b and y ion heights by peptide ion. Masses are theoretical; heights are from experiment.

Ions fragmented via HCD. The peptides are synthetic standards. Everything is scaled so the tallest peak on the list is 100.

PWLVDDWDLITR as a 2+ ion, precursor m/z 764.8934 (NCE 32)
1431.7267[10] <y11>; 1245.6473[59] <y10>; 1132.5634[49] <y9>; 1033.4949[41] <y8>
1027.4520[2] <b8>; 918.4680[19] <y7>; 803.4410[20] <y6>; 726.3457[2] <b6>
617.3617[6] <y5>; 611.3188[3] <b5>; 502.3347[15] <y4>; 496.2918[4] <b4>
397.2234[40] <b3>; 389.2507[4] <y3>; 284.1393[100] <b2>; 276.1666[5] <y2>
175.1190[11] <y1>

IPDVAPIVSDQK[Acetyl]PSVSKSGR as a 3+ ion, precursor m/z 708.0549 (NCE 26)
1317.6757[5] <y12>; 1135.5994[4] <b11>; 1115.6167[5] <y10>; 1007.5408[5] <b10>
1005.0367[21] <y19²⁺>; 987.5582[4] <y9>; 956.5104[34] <y18²⁺>; 898.9969[16] <y17²⁺>
849.4626[41] <y16²⁺>; 813.9441[100] <y15²⁺>; 765.4177[4] <y14²⁺>; 708.8757[16] <y13²⁺>
706.4134[4] <b7>; 659.3415[7] <y12²⁺>; 593.3293[2] <b6>; 558.3120[8] <y10²⁺>
496.2766[13] <b5>; 494.2827[2] <y9²⁺>; 425.2395[8] <b4>; 326.1711[6] <b3>
319.1725[1] <y3>; 211.1441[9] <b2>

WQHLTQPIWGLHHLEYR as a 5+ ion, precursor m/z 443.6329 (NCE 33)
1210.6116[2] <y9>; 1024.5323[9] <y8>; 967.5108[2] <y7>; 874.4626[6] <b14²⁺>
854.4268[23] <y6>; 794.3944[26] <b6>; 749.3911[2] <b12²⁺>; 717.3679[100] <y5>
710.8779[2] <y11²⁺>; 666.3358[11] <b5>; 662.3515[7] <y10²⁺>; 605.8094[90] <y9²⁺>
583.3109[2] <b14³⁺>; 580.3090[61] <y4>; 512.7698[66] <y8²⁺>; 484.2591[13] <y7²⁺>
474.2543[3] <y11³⁺>; 467.2249[25] <y3>; 452.2041[17] <b3>; 446.2272[14] <b7²⁺>
427.7170[65] <y6²⁺>; 397.7008[15] <b6²⁺>; 359.1876[32] <y5²⁺>; 342.1823[10] <y8³⁺>
338.1823[71] <y2>; 333.6715[9] <b5²⁺>; 290.6581[2] <y4²⁺>; 283.1477[2] <b4²⁺>
175.1190[28] <y1>

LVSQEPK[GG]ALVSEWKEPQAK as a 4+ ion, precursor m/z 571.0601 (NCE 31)
1385.7423[3] <y12>; 1314.7052[2] <y11>; 1201.6212[4] <y10>; 1102.5527[14] <y9>
1035.0367[2] <y17²⁺>; 1015.5208[4] <y8>; 967.5207[3] <b8>; 927.4915[26] <y15²⁺>
919.9860[2] <b15²⁺>; 896.4836[2] <b7>; 886.4781[11] <y7>; 862.9702[100] <y14²⁺>
814.4437[8] <y13²⁺>; 723.3831[12] <y18³⁺>; 700.3988[14] <y6>; 693.3748[31] <y12²⁺>
690.3602[35] <y17³⁺>; 661.3495[3] <y16³⁺>; 657.8563[18] <y11²⁺>; 654.3457[2] <b6>
601.3142[18] <y10²⁺>; 575.6492[59] <y14³⁺>; 572.3038[13] <y5>; 570.6456[4] <b14³⁺>
557.2930[9] <b5>; 551.7800[18] <y9²⁺>; 543.2983[4] <y13³⁺>; 508.2640[2] <y8²⁺>
443.7427[13] <y7²⁺>; 443.2613[27] <y4>; 350.7030[3] <y6²⁺>; 300.1918[2] <b3>
218.1499[6] <y2>; 213.1598[26] <b2>; 147.1128[8] <y1>